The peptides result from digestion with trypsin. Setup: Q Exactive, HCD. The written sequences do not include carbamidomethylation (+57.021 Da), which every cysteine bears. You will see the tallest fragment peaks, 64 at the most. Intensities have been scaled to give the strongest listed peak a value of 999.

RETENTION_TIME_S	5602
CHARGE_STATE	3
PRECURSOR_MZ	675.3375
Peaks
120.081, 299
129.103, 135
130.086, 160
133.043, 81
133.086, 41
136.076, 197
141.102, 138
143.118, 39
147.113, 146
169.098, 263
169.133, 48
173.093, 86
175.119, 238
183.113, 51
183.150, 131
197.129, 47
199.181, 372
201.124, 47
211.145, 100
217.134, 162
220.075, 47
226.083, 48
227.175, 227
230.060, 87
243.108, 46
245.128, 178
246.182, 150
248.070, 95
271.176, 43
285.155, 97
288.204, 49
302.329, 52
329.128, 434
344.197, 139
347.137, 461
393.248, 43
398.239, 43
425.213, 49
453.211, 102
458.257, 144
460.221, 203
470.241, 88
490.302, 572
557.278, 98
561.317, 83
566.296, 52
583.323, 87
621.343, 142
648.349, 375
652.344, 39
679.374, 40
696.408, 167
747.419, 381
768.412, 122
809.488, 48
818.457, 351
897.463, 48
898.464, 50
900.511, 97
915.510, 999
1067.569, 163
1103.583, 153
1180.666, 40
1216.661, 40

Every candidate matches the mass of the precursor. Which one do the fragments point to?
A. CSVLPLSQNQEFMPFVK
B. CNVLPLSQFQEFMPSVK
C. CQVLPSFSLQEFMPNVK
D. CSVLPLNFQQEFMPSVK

Answer: A

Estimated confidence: confident, 99%
What each peak is: 120.081: F immonium, 129.103: y1-H2O, 130.086: y1-NH3, 133.043: a1, 147.113: y1, 197.129: y3^2, 220.075: a2, 230.060: b2-H2O, 246.182: y2, 248.070: b2, 329.128: b3-H2O, 344.197: internal PFV, 347.137: b3, 393.248: y3, 460.221: b4, 490.302: y4, 557.278: b5, 621.343: y5, 652.344: b6-H2O, 768.412: y6, 897.463: y7, 898.464: y7 iso1
Likely also present: LIIGQNGILSTPAVSCIIR (3+, m/z 675.72): 175.119: y1, 227.175: b2, 288.204: y2, 561.317: y4, 648.349: y5, 696.408: b7, 747.419: y6, 809.488: b8, 818.457: y7, 915.510: y8, 1103.583: y10